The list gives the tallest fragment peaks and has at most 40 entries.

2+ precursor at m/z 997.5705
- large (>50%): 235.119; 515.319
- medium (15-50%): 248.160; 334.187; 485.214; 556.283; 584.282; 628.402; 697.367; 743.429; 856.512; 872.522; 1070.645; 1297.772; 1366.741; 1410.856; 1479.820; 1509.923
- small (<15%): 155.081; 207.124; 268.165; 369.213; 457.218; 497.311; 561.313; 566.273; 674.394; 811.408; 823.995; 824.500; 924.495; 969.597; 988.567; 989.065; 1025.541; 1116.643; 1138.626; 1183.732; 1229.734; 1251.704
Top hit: YSPHVLNLTLIDLPGITK
Match probability: 0.99
Modifications: none | Elemental formula: C93H152N22O26 | Calculated monoisotopic mass: 1993.1248 Da | Error: +0.8 ppm | Intensity explained: 98% | Bond coverage: 13 of 17 | Neutral mass: 1993.126 Da
Peak identities: 155.081 internal PG, 207.124 internal PH-CO, 235.119 internal PH, 248.160 y2, 268.165 internal LPG, 334.187 internal PHV, 369.213 internal PGIT, 457.218 a4, 485.214 b4, 497.311 y5-H2O, 515.319 y5, 556.283 a5, 561.313 internal PHVLN, 566.273 b5-H2O, 584.282 b5, 628.402 y6, 674.394 internal PHVLNL, 697.367 b6, 743.429 y7, 811.408 b7, 823.995 y15 2+, 824.500 y15 2+ isotope, 856.512 y8, 872.522 y16 2+, 924.495 b8, 969.597 y9, 988.567 p-H2O 2+, 989.065 p-NH3 2+, 1025.541 b9, 1070.645 y10, 1138.626 b10, 1183.732 y11, 1251.704 b11, 1297.772 y12, 1366.741 b12, 1410.856 y13, 1479.820 b13, 1509.923 y14

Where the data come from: Sample: Homo sapiens. Sample conditions: run type: fraction series; strain: Hep3B; material: cells; health: hepatocellular carcinoma; method: Q Exactive, data-dependent LC-MS/MS; fraction: fraction 19. Fragmentation used: HCD.